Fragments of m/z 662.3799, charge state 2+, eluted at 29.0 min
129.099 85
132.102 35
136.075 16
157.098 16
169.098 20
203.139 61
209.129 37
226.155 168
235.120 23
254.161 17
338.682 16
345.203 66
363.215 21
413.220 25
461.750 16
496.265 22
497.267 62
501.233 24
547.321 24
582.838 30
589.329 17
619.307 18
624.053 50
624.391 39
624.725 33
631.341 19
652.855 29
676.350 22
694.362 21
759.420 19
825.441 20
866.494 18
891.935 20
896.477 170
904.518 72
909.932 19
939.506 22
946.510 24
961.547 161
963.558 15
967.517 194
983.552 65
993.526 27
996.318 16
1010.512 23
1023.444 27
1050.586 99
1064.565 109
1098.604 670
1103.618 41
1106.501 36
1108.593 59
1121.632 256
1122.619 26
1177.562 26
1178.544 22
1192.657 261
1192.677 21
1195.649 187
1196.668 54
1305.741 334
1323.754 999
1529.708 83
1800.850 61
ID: KPHGPRTLYAAL
Match confidence: very strong
Mods: none; Monoisotopic mass: 1322.7459 Da; Error: -0.5 ppm; Explained intensity: 61%; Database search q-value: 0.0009; Protein: GPI-anchor transamidase component GPAA1 (GPAA1, O43292); Residues: 536-547; Neutral mass: 1322.745 Da
Annotated peaks: 132.102 y1, 136.075 Y immonium, 203.139 y2, 209.129 b2-NH3, 226.155 b2, 235.120 internal PH, 254.161 internal PR, 345.203 b3-H2O, 363.215 b3, 589.329 y11-H2O²⁺, 904.518 y8, 961.547 y9, 1050.586 b9, 1098.604 y10, 1103.618 b10-H2O, 1121.632 b10, 1192.657 b11, 1195.649 y11, 1323.754 precursor

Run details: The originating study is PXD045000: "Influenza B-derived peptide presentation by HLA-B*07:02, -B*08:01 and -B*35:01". The sample originates from Homo sapiens. Experimental condition: strain: C1R.B*07:02; material: B-lymphoblastoid cells; genotype: transfected with HLA-B*07:02; treatment: uninfected; extract: HLA class I peptides immunopurified with W6/32 antibody; fraction: pool 8. Protease: none. MS/MS acquired on Q Exactive.